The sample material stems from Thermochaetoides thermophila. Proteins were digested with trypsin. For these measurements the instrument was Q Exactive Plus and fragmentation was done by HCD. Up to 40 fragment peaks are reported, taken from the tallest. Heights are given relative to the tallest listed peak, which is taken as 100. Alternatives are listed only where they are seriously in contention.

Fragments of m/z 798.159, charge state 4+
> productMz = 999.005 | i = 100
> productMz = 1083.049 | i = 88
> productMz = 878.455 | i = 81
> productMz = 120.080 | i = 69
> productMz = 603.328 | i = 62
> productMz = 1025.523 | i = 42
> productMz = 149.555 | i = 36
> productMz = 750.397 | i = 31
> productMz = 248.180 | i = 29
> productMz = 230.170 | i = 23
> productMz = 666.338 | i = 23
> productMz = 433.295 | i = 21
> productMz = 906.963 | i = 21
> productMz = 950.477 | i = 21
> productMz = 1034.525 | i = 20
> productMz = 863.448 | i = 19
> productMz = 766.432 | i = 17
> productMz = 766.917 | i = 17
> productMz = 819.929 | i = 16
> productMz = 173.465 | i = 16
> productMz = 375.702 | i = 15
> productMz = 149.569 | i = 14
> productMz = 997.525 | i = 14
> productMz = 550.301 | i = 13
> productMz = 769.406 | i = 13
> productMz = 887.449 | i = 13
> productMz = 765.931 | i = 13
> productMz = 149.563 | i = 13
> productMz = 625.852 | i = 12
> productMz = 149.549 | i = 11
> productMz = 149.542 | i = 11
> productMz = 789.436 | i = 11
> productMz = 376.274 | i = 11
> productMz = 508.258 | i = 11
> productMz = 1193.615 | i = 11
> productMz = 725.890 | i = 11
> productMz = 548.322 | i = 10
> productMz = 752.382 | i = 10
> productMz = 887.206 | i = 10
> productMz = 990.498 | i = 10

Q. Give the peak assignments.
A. y1 = 376.274; y2 = 433.295; y3 = 548.322; y7++ = 625.852; y9++ = 725.890; y10++ = 769.406; y11++ = 819.929; y12++ = 863.448; y13++ = 906.963; y14++ = 950.477; y15++ = 999.005; y15+++ = 666.338; y16++ = 1034.525; y17++ = 1083.049; b4 = 603.328; b5 = 750.397; b6 = 878.455; b7 = 1025.523; b9 = 1193.615; y15-NH3++ = 990.498; a7 = 997.525; immonium F = 120.080; whole tag = 230.170

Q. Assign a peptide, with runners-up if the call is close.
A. (tmt)-TASNFQFPAPSSSTSAEK(tmt)TEDDGK(tmt), probability 0.99

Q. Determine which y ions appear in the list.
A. y1, y2, y3, y7, y9, y10, y11, y12, y13, y14, y15, y16 and y17.

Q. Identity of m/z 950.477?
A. Peak m/z 950.477 -> y14++: the last 14 residues (SSSTSAEKTEDDGK), charge 2+.

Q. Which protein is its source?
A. RNB domain-containing protein (CTHT_0027950, G0S7F4, Chaetomium thermophilum), residues 195 to 218.